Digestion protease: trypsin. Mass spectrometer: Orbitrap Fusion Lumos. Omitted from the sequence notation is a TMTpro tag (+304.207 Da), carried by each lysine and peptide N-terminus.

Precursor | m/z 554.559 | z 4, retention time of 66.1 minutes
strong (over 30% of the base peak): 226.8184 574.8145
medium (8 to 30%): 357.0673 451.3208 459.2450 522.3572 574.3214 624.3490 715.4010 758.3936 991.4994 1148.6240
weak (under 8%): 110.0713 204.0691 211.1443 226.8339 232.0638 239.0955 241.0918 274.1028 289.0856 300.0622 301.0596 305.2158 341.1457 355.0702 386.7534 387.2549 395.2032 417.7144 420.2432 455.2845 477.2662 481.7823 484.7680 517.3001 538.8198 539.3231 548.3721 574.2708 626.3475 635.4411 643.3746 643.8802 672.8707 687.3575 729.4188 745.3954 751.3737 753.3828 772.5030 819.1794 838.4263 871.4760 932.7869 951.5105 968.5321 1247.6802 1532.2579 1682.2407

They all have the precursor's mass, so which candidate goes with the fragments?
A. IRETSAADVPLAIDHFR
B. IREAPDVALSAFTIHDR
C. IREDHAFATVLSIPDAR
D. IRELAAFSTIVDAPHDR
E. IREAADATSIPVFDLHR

(A)

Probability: 99%
Peak identities:
ion	m/z
b_8^2	574.8145
b_9^2	624.3490
y_6	758.3936
y_3	459.2450
b_8	1148.6240
b_6^2	481.7823
y_4	574.2708
y_5	687.3575
b_7^2	517.3001
y_8	968.5321
y_7	871.4760
imm. H	110.0713
y_8^2	484.7680
tag ion	305.2158
y_8-NH3	951.5105
b_11^2	729.4188
int. PL	211.1443
b_10^2	672.8707
b_9	1247.6802